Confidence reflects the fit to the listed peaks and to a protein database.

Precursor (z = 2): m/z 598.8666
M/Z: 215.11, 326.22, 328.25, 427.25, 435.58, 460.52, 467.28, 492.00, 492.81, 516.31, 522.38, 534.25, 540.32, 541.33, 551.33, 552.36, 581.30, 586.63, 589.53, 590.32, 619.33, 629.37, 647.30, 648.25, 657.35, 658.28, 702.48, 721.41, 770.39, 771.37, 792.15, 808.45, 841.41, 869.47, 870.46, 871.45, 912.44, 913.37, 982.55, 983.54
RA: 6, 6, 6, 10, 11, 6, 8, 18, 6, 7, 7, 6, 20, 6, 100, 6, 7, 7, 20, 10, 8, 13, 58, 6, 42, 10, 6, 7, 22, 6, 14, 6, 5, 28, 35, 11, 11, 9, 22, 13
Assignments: 657.35 -> y6 | 770.39 -> y7 +L | 869.47 -> y8 +V | 982.55 -> y9 +L | 492.00 -> y9^2 | 215.11 -> b2 +TI | 328.25 -> b3 +L | 427.25 -> b4 +V | 540.32 -> b5 +L | 522.38 -> b5-18 | 619.33 -> b6-18 | 541.33 -> b5 isotope | 658.28 -> y6 isotope | 771.37 -> y7 isotope | 983.54 -> y9 isotope
Candidate: TILVLPGVQEK
Probability correct: 0.90
Calculated mass: 1195.7176 Da
Bonds covered: 4 of 10
Organism: Ceratopteris richardii
Precursor neutral mass: 1195.719 Da
Order not fixed by the main ion series: T1-I2, P6-K11

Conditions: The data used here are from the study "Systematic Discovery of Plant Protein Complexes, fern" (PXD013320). The sample comes from Ceratopteris richardii. Conditions of this sample: run type: fraction series; material: frond extract; extract: native extract, size exclusion chromatography. Protease for the digest: trypsin. Note that the instrument was Orbitrap Fusion. Fragment masses are of low resolution, good to about 0.5 m/z.